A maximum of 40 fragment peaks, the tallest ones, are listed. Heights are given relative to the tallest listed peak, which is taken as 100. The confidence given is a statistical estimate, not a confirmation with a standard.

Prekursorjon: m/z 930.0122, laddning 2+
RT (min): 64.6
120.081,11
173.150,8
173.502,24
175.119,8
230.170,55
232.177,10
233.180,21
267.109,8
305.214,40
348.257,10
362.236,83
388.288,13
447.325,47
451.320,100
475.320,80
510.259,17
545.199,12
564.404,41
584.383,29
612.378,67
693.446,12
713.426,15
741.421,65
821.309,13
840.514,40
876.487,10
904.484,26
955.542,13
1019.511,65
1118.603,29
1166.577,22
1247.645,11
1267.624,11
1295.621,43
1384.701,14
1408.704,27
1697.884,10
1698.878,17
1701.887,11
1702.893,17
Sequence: [+304.2071]-GIHEYDFEIK[+304.2071] - secure, 99%
Formula: C74[13C]14H133N15[15N]4O24; Monoisotopic mass: 1858.0122 Da; Error: -1.3 ppm; Explained intensity: 81%; Bond coverage: 9 of 9; Protein: Guanine nucleotide-binding protein subunit alpha-13 (Gna13, Q6Q7Y5); Neutral mass: 1858.010 Da; Residues whose order the peaks leave open: none
Peak annotations:
120.081,11 <imm F>
173.150,8 <?>
173.502,24 <?>
175.119,8 <?>
230.170,55 <?>
232.177,10 <?>
233.180,21 <?>
267.109,8 <int HE>
305.214,40 <whole tag>
348.257,10 <?>
362.236,83 <b1+>
388.288,13 <?>
447.325,47 <a2+>
451.320,100 <y1+>
475.320,80 <b2+>
510.259,17 <b6++>
545.199,12 <int HEYD>
564.404,41 <y2+>
584.383,29 <a3+>
612.378,67 <b3+>
693.446,12 <y3+>
713.426,15 <a4+>
741.421,65 <b4+>
821.309,13 <?>
840.514,40 <y4+>
876.487,10 <a5+>
904.484,26 <b5+>
955.542,13 <y5+>
1019.511,65 <b6+>
1118.603,29 <y6+>
1166.577,22 <b7+>
1247.645,11 <y7+>
1267.624,11 <a8+>
1295.621,43 <b8+>
1384.701,14 <y8+>
1408.704,27 <b9+>
1697.884,10 <?>
1698.878,17 <?>
1701.887,11 <?>
1702.893,17 <?>

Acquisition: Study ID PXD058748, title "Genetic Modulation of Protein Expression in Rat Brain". Species of origin: Rattus norvegicus. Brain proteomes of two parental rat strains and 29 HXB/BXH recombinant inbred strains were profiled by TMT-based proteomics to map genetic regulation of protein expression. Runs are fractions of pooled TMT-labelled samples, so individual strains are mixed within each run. The digestion used trypsin. These are HCD spectra acquired on Orbitrap Fusion.